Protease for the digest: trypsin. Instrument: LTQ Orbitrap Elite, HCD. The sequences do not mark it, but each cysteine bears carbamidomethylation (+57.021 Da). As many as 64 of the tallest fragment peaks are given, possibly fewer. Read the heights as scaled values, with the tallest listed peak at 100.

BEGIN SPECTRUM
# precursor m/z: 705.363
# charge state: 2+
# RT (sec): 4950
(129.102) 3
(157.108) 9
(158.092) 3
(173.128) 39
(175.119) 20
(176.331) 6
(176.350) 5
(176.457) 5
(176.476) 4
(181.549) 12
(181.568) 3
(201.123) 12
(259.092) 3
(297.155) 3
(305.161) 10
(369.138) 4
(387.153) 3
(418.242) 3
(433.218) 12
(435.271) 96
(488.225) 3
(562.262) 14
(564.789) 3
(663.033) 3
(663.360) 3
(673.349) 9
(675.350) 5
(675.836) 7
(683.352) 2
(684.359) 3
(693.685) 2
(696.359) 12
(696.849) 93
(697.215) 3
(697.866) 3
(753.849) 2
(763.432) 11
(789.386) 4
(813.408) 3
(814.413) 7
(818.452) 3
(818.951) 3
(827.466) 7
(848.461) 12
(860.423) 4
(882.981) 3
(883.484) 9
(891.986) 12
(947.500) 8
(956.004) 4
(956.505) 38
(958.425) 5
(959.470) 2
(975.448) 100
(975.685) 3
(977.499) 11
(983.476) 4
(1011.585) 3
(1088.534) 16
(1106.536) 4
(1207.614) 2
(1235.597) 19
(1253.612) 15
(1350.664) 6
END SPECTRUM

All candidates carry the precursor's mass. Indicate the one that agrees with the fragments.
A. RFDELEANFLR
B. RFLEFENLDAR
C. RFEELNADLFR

C

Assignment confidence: 99%
Peak annotations: y1 (175.119) | y3 (435.271) | y7 (848.461) | y8 (977.499) | y9 (1106.536) | y10 (1253.612) | b3 (433.218) | b4 (562.262) | b5 (675.350) | b6 (789.386) | b7 (860.423) | b8 (975.448) | b8++ (488.225) | b9 (1088.534) | b10 (1235.597) | y1-H2O (157.108) | y1-NH3 (158.092) | y2-NH3 (305.161) | y3-NH3 (418.242) | b8-NH3 (958.425) | a10 (1207.614) | parent-H2O++ (696.359) | parent-NH3++ (696.849) | int(EE) (259.092)